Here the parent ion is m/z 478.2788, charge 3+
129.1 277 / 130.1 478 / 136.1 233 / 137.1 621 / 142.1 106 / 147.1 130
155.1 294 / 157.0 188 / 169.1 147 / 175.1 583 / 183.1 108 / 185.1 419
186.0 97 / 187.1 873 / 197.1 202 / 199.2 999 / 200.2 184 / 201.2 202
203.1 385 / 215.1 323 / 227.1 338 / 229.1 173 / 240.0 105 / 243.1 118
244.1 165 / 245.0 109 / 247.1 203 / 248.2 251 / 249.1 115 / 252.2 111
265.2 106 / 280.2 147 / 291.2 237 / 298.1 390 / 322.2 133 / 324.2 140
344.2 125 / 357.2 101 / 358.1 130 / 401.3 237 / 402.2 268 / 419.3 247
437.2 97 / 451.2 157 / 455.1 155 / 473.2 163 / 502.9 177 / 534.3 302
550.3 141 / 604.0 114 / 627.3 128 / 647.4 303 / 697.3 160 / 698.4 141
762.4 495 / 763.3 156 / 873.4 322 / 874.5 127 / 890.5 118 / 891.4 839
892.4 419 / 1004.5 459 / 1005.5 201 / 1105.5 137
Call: ILTTIEDLDQK(+8.01)K(+8.01) - confident
Modifications: a heavy SILAC label on K11 and a heavy SILAC label on K12
Molecular formula: C50[13C]12H109N11[15N]4O22
Calculated mass: 1431.8156 Da
From protein: Structural maintenance of chromosomes protein 2 (SMC2, O95347)
Protein positions: 1015-1026
Species: Homo sapiens
Observed mass: 1431.815 Da
Residues the ladder does not order: none
Peak assignments: y1 155.1, y2 291.2, y3 419.3, y4 534.3, y5 647.4, y5++ 324.2, y6 762.4, y7 891.4, y7+++ 298.1, y8 1004.5, y8++ 502.9, y9 1105.5, y10++ 604.0, b2 227.1, b4++ 215.1, y1-H2O 137.1, y3-NH3 402.2, a2 199.2, y3-H2O or a4 401.3, y6 isotope 763.3, y7 isotope 892.4, y8 isotope 1005.5

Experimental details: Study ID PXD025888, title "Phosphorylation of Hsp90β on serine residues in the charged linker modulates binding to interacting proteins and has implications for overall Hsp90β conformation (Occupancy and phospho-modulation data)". Sample origin: Homo sapiens. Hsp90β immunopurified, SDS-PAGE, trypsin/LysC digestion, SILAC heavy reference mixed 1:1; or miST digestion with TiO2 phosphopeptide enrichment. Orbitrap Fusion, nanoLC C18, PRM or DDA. Spectra were acquired on Orbitrap Fusion. The fragment scans are low resolution (about ±0.5 m/z).